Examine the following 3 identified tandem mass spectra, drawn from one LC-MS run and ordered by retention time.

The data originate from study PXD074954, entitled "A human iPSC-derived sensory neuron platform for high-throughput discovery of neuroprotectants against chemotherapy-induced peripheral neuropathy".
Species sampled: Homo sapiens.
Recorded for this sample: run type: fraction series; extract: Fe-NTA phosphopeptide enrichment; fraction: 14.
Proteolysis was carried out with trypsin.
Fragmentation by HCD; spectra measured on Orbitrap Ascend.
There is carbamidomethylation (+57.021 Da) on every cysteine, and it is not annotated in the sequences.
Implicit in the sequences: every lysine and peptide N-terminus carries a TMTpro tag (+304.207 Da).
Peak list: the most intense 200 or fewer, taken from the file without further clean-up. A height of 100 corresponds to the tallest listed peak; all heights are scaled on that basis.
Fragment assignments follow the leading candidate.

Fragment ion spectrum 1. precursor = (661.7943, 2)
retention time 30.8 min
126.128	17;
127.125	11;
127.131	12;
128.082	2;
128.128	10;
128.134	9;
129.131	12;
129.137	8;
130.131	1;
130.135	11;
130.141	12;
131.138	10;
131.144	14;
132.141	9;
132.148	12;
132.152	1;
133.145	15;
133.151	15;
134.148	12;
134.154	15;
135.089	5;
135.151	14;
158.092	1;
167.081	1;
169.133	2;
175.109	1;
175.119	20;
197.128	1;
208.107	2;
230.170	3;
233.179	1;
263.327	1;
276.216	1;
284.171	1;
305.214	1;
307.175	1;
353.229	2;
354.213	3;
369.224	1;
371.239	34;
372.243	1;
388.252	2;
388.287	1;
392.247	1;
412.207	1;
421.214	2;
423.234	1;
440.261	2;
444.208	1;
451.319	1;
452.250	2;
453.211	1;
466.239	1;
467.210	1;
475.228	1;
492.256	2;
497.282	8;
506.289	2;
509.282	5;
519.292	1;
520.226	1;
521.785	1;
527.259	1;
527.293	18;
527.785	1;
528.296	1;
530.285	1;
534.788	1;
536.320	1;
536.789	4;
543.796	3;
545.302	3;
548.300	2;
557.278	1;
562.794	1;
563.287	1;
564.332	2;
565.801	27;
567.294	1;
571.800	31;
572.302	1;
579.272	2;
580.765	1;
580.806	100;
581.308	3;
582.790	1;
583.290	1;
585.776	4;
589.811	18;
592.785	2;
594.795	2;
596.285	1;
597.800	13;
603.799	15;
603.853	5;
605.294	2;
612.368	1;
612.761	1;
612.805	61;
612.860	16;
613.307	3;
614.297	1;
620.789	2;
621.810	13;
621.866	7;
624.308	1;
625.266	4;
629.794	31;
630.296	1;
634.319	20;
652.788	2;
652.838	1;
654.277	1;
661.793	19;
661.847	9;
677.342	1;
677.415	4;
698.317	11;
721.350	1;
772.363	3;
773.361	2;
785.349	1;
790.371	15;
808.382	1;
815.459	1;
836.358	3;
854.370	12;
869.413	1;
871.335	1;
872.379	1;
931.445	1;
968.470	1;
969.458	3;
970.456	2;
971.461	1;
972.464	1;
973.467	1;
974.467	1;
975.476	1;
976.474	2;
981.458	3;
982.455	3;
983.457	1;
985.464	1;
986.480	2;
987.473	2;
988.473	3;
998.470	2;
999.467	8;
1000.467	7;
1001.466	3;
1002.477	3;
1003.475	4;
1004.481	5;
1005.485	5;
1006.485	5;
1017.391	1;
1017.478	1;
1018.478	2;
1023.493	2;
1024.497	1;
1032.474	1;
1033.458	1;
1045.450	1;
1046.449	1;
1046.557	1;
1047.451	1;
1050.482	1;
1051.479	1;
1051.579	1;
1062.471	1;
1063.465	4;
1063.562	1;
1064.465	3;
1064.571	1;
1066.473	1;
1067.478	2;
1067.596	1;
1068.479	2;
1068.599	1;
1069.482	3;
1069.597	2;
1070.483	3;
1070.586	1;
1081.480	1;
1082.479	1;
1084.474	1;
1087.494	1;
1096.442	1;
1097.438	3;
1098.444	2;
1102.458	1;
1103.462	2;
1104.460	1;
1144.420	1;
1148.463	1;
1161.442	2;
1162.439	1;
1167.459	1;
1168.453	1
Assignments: y1 = 175.119, y3 = 371.239, y5 = 625.266, y7 = 871.335, b1 = 452.250, b3 = 698.317, b4 = 785.349, b7 = 1148.463, y1-NH3 = 158.092, y3-H2O = 353.229, y3-NH3 = 354.213, y4-H3PO4 = 440.261, y4-H2O = 520.226, y5-H3PO4 = 527.293, b2-CH4SO = 519.292, b3-CH4SO = 634.319, b4-CH4SO = 721.350, b5-H3PO4 = 854.370, b7-H3PO4 = 1050.482, b7-CH4SO = 1084.474, precursor-H3PO4^2 = 612.805, precursor-CH4SO^2 = 629.794, precursor-H2O^2 = 652.788, precursor^2 = 661.793, intact tag = 305.214, reporter ion = 126.128, reporter ion = 127.125, reporter ion = 127.131, reporter ion = 128.128, reporter ion = 128.134, reporter ion = 129.131, reporter ion = 129.137, reporter ion = 130.131, reporter ion = 130.135, reporter ion = 130.141, reporter ion = 131.138, reporter ion = 131.144, reporter ion = 132.141, reporter ion = 132.148, reporter ion = 132.152, reporter ion = 133.145, reporter ion = 133.151, reporter ion = 134.148, reporter ion = 134.154, reporter ion = 135.151, y3 isotope = 372.243, y5-H3PO4 isotope = 528.296, precursor-H3PO4^2 isotope = 613.307, precursor-CH4SO^2 isotope = 630.296, b7-H3PO4 isotope = 1051.479
Candidate: M(ox)MDSS(ph)PVR 90% or MM(ox)DSS(ph)PVR 5%
Calculated mass: 1321.5732 Da
Mass error: +0.6 ppm

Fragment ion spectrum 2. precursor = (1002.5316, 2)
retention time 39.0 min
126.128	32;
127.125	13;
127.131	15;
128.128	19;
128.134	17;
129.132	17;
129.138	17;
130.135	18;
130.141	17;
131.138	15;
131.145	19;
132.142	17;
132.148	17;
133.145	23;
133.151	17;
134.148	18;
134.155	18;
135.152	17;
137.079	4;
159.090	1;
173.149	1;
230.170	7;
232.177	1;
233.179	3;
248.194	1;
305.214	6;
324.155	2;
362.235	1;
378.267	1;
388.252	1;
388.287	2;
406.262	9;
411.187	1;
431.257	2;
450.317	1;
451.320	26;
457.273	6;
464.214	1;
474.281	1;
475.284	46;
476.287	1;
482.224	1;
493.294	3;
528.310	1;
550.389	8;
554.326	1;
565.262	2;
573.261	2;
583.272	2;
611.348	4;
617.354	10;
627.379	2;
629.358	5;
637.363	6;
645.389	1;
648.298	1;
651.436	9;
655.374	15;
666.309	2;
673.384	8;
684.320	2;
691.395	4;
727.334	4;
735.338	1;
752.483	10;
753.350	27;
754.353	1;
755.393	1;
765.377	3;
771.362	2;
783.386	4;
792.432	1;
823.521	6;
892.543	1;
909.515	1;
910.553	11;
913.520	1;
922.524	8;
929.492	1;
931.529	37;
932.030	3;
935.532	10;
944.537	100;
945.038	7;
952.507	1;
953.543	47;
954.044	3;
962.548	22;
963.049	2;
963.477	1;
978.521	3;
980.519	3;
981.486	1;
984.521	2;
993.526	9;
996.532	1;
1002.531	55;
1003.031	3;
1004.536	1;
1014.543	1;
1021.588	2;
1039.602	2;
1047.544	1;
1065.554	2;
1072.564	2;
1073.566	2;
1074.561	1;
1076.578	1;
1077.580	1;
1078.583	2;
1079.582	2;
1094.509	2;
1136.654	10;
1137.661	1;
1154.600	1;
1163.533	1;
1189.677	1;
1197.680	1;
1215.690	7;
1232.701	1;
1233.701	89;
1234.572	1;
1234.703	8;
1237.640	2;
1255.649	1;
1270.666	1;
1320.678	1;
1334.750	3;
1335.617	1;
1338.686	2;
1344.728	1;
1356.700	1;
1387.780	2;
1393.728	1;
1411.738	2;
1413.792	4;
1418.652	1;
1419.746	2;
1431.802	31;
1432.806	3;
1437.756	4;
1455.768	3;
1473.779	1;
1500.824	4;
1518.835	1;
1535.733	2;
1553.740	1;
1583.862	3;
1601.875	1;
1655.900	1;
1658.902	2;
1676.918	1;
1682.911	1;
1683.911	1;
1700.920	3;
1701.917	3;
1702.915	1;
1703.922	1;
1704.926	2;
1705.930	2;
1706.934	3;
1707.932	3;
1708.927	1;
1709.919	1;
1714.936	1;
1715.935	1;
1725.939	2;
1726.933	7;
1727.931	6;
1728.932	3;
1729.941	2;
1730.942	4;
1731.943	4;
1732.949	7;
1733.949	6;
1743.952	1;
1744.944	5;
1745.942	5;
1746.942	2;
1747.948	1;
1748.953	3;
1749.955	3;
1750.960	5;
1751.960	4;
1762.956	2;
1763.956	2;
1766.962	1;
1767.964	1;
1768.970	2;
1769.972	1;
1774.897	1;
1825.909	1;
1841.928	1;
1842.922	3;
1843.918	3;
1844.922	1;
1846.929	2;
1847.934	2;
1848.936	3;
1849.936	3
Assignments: y1 = 451.320, y2 = 550.389, y3 = 651.436, y4 = 752.483, y5 = 823.521, y6 = 910.553, y7 = 1039.602, y8 = 1136.654, y9 = 1233.701, y9^2 = 617.354, y10 = 1334.750, y11 = 1431.802, b1 = 406.262, b2 = 573.261, b4 = 771.362, b7 = 1094.509, b12 = 1553.740, y6-H2O = 892.543, y7-H2O = 1021.588, y9-H2O = 1215.690, y11-H2O = 1413.792, y12-H3PO4 = 1500.824, b2-H3PO4 = 475.284, b4-H3PO4 = 673.384, b4-H2O = 753.350, b7-H3PO4 = 996.532, b8-H2O = 1163.533, b9-H3PO4 = 1154.600, b9-H2O = 1234.572, b10-H3PO4 = 1255.649, b10-H2O = 1335.617, b11-H3PO4 = 1356.700, b12-H3PO4 = 1455.768, b12-H2O = 1535.733, a1 = 378.267, precursor-H3PO4^2 = 953.543, precursor-H2O^2 = 993.526, precursor^2 = 1002.531, int. PPE = 324.155, int. PPES = 411.187, int. PPESA = 482.224, int. PPESAT = 583.272, intact tag = 305.214, reporter ion = 126.128, reporter ion = 127.125, reporter ion = 127.131, reporter ion = 128.128, reporter ion = 128.134, reporter ion = 129.132, reporter ion = 129.138, reporter ion = 130.135, reporter ion = 130.141, reporter ion = 131.138, reporter ion = 131.145, reporter ion = 132.142, reporter ion = 132.148, reporter ion = 133.145, reporter ion = 133.151, reporter ion = 134.148, reporter ion = 134.155, reporter ion = 135.152, b2-H3PO4 isotope = 476.287, b4-H2O isotope = 754.353, precursor-H3PO4^2 isotope = 954.044, precursor^2 isotope = 1003.031, y8 isotope = 1137.661, y9 isotope = 1234.703, y11 isotope = 1432.806
Candidate: TS(ph)PTPPESATTVK 99%
Calculated mass: 2003.0473 Da
Mass error: +0.7 ppm

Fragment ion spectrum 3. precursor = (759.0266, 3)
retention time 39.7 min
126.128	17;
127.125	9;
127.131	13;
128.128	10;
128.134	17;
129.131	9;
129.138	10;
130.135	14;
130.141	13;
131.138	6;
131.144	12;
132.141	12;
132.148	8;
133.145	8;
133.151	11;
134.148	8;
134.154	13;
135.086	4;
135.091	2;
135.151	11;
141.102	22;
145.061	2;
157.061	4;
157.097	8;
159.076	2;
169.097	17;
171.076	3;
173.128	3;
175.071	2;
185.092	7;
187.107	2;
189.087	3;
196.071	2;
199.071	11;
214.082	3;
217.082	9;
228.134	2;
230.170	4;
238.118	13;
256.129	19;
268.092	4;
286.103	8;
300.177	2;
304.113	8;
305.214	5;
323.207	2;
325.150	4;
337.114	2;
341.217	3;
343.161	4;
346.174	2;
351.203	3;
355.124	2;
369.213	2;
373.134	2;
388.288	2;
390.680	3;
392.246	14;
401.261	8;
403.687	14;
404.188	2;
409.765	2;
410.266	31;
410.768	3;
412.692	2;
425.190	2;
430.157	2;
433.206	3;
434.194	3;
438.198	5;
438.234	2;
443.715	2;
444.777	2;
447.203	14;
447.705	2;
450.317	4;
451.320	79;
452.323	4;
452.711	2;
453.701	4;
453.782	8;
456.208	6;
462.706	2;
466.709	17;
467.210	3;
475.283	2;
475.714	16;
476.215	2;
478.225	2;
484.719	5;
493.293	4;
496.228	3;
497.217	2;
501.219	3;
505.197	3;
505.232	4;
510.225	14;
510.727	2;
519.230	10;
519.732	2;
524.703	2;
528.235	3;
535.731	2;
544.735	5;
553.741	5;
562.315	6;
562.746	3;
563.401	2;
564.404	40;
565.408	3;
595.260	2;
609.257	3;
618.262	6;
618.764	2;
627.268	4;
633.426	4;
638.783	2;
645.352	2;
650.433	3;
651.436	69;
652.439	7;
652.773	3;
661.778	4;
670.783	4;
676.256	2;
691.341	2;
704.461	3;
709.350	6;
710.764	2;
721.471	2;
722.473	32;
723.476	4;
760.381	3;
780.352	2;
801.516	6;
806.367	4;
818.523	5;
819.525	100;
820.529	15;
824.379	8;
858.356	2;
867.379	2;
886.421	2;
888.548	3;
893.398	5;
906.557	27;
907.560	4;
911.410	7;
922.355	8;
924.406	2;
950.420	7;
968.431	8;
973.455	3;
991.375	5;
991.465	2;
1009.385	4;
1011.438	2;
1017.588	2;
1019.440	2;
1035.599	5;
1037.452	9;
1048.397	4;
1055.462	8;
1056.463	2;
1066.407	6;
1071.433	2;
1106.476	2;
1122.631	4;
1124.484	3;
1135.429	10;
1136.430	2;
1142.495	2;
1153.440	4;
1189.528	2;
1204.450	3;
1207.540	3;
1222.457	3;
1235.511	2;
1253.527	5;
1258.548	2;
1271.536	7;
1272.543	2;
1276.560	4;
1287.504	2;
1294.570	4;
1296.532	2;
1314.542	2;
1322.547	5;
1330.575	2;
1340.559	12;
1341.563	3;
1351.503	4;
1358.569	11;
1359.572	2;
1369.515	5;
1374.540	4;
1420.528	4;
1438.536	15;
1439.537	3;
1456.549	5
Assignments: y1 = 451.320, y2 = 564.404, y3 = 651.436, y4 = 722.473, y5 = 819.525, y5^2 = 410.266, y6 = 906.557, y6^2 = 453.782, y7 = 1035.599, y8 = 1122.631, b1 = 392.246, b2 = 493.293, b5 = 922.355, b6 = 1009.385, b7 = 1066.407, b8 = 1153.440, b10 = 1369.515, b11 = 1456.549, y3-H2O = 633.426, y4-H2O = 704.461, y5-H2O = 801.516, y5-H2O^2 = 401.261, y6-H2O = 888.548, y6-H2O^2 = 444.777, y7-H2O = 1017.588, b2-H2O = 475.283, b3-H3PO4 = 562.315, b4-H3PO4 = 709.350, b5-H3PO4 = 824.379, b5-CH4SO = 858.356, b6-H3PO4 = 911.410, b6-H2O = 991.375, b7-H3PO4 = 968.431, b7-H2O = 1048.397, b8-H3PO4 = 1055.462, b8-H2O = 1135.429, b9-H3PO4 = 1142.495, b9-H2O = 1222.457, b10-H3PO4 = 1271.536, b10-H2O = 1351.503, b11-H3PO4 = 1358.569, b11-H2O = 1438.536, int. PA-CO = 141.102, int. SG = 145.061, int. SS-H2O = 157.061, int. SP-CO = 157.097, int. AS = 159.076, int. PA = 169.097, int. SS = 175.071, int. SP = 185.092, int. SE-CO = 189.087, int. SE-H2O = 199.071, int. SE = 217.082, int. SPA-H2O = 238.118, int. SPA = 256.129, int. SSE-H2O = 286.103, int. SSE = 304.113, int. SPAS = 343.161, int. PASL = 369.213, intact tag = 305.214, reporter ion = 126.128, reporter ion = 127.125, reporter ion = 127.131, reporter ion = 128.128, reporter ion = 128.134, reporter ion = 129.131, reporter ion = 129.138, reporter ion = 130.135, reporter ion = 130.141, reporter ion = 131.138, reporter ion = 131.144, reporter ion = 132.141, reporter ion = 132.148, reporter ion = 133.145, reporter ion = 133.151, reporter ion = 134.148, reporter ion = 134.154, reporter ion = 135.151, y5^2 isotope = 410.768, y1 isotope = 452.323, y2 isotope = 565.408, y3 isotope = 652.439, y4 isotope = 723.476, y5 isotope = 820.529, y6 isotope = 907.560, b8-H3PO4 isotope = 1056.463, b8-H2O isotope = 1136.430, b10-H3PO4 isotope = 1272.543, b11-H3PO4 isotope = 1359.572, b11-H2O isotope = 1439.537
Candidate: STS(ph)M(ox)DSGSSESPASLK 98%
Calculated mass: 2274.0584 Da
Mass error: -0.2 ppm